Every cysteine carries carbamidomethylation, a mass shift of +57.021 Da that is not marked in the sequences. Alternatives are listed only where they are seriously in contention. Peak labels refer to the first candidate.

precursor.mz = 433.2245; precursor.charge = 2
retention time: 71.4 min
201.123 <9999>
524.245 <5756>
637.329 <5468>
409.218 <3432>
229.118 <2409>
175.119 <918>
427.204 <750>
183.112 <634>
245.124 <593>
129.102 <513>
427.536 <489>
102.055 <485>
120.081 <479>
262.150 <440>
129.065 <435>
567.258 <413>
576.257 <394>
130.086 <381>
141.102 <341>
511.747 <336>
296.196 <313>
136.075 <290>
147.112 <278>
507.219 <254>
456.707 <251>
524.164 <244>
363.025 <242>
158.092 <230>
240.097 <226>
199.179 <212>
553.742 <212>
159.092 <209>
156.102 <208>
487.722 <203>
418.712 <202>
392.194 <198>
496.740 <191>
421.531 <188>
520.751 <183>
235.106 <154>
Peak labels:
175.119 → y1 +R
262.150 → y2 +S
409.218 → y3 +F
524.245 → y4 +D
637.329 → y5 +I
229.118 → b2 +DL
158.092 → y1-NH3
245.124 → y2-NH3
392.194 → y3-NH3
507.219 → y4-NH3
201.123 → a2
235.106 → FS internal
120.081 → F immonium
Plausible peptides:
- DLIDFSR 0.99
Mods: none
Formula: C38H60N10O13
Calculated monoisotopic mass: 864.4341 Da
Share of listed intensity explained: 77%
From protein: Transcriptional corepressor SEUSS (AXG93_1333s1110, A0A176WPC4)
Position in protein: 780-786
Stretches of unproven order: D1-L2

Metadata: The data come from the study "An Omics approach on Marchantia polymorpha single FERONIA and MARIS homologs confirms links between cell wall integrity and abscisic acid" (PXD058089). Derived from Marchantia polymorpha. Experimental condition: run type: fraction series; material: thallus with rhizoids; pooled conditions: Tak-1, Tak-2, Mpfer-1, Mpmri-1; extract: strong cation exchange fractionation; fraction: SCX fraction 5. Cleaved with trypsin. MS2 spectra: HCD, acquired on Q Exactive Plus.